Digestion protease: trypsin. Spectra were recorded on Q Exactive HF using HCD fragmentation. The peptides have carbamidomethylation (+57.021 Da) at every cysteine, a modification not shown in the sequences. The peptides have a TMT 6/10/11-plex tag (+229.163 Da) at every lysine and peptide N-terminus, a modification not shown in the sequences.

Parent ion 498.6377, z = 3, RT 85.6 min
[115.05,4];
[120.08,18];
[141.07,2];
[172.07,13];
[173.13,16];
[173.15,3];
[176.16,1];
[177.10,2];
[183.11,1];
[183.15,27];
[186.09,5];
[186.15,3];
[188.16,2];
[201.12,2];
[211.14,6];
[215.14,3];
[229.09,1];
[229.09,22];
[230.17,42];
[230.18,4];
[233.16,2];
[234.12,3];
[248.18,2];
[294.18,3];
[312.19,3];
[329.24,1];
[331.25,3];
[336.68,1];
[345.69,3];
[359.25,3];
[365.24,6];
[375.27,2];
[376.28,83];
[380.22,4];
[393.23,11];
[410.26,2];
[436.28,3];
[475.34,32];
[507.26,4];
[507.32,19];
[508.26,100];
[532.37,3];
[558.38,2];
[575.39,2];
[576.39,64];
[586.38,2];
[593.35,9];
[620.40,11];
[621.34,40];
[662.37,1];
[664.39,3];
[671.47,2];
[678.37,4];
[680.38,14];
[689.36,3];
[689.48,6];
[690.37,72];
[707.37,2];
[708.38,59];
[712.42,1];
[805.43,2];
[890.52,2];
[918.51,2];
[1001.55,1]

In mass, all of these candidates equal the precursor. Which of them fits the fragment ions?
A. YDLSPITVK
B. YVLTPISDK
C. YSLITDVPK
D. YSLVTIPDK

A, namely YDLSPITVK.

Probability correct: 99%
Peak labels: 173.13: internal-LS-CO; 183.11: internal-LS-H2O; 183.15: internal-PI-CO; 201.12: internal-LS; 211.14: internal-PI; 215.14: internal-IT; 230.17: whole tag; 294.18: internal-PIT-H2O; 312.19: internal-PIT; 359.25: y1-NH3; 365.24: a1; 376.28: y1; 393.23: b1; 475.34: y2; 508.26: b2; 558.38: y3-H2O; 576.39: y3; 593.35: a3; 621.34: b3; 671.47: y4-H2O; 680.38: a4; 689.48: y4; 690.37: b4-H2O; 708.38: b4; 805.43: b5; 890.52: a6; 918.51: b6; 1001.55: b7-H2O